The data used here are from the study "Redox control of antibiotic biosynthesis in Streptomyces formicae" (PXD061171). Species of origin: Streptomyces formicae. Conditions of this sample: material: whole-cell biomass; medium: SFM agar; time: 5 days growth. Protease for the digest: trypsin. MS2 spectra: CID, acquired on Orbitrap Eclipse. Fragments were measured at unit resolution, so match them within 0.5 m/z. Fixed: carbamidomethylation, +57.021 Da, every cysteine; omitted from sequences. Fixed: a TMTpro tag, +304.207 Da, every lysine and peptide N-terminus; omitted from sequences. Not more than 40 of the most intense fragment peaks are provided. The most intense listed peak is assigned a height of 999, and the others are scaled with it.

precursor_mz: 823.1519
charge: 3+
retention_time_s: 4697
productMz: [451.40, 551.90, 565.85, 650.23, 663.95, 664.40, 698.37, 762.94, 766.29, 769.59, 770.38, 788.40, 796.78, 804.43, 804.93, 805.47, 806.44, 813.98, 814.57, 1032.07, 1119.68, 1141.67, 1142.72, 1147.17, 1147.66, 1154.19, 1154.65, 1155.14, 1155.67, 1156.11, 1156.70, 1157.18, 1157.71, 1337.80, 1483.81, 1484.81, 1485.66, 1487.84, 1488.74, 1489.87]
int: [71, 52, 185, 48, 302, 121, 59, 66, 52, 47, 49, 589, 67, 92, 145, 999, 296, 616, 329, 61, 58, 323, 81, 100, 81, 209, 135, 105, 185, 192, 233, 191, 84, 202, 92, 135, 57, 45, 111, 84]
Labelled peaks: 565.85 -> b(4)²⁺, 663.95 -> b(6)²⁺, 698.37 -> b(3), 1032.07 -> y(15)²⁺, 1141.67 -> y(10), 1142.72 -> y(10) iso1, 1147.17 -> b(15)²⁺, 1337.80 -> y(12)
Match: TYEKPVPISTQVLLDR - strong, 90%
Molecular formula: C100[13C]14H189N23[15N]4O32 | Precursor mass error: -0.2 ppm | Matched intensity: 19% | Bond coverage: 5 of 15 | Protein: NADH-quinone oxidoreductase (KY5_4713, A0A291QDF5) | Protein positions: 152-167 | Neutral mass: 2466.434 Da